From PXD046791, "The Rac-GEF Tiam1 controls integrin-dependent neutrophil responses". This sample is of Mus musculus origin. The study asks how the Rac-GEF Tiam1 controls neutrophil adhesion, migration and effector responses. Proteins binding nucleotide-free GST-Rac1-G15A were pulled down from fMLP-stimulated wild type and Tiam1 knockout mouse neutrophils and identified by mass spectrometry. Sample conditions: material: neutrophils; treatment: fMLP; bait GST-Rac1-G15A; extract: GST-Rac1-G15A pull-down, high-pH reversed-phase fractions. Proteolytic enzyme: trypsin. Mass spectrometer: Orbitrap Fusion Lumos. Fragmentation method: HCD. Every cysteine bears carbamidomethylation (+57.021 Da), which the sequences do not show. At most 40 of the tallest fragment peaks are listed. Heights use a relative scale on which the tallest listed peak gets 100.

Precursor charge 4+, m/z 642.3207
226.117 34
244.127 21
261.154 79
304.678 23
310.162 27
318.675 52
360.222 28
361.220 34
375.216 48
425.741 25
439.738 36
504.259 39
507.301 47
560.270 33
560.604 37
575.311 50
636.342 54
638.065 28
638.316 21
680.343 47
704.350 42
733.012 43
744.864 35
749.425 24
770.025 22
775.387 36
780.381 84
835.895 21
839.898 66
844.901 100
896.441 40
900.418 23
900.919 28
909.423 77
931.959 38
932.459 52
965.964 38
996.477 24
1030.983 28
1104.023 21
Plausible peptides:
1) KIQHELEEAEERADIAESQVNK (uncertain)
2) KLQHELEEAEERADIAESQVNK (uncertain)
These differ only by I and L, which have the same mass.
What each peak is under the best match:
y(15)²⁺ 844.90
y(14)²⁺ 780.38
y(2) 261.15
y(16)²⁺ 909.42
b(14)²⁺ 839.90
b(5) 636.34
b(5)²⁺ 318.68
b(16)²⁺ isotope 932.46
y(5) 575.31
b(6)²⁺ 375.22
b(4) 507.30
y(12)²⁺ 680.34
y(19)³⁺ 733.01
y(6) 704.35
b(15)²⁺ 896.44
b(8)²⁺ 504.26
y(17)²⁺ 965.96
b(16)²⁺ 931.96
b(14)³⁺ isotope 560.60
y(7) 775.39
b(7)²⁺ 439.74
y(13)²⁺ 744.86
b(14)³⁺ 560.27
y(3) 360.22
y(16)-H2O²⁺ isotope 900.92
b(18)-H2O²⁺ 1030.98
prec-NH3⁴⁺ 638.07
b(5)-NH3²⁺ 310.16
b(6) 749.43
b(17)²⁺ 996.48
y(16)-H2O²⁺ 900.42
y(15)-H2O²⁺ 835.90
prec-NH3⁴⁺ isotope 638.32
b(19)²⁺ 1104.02
y(2)-NH3 244.13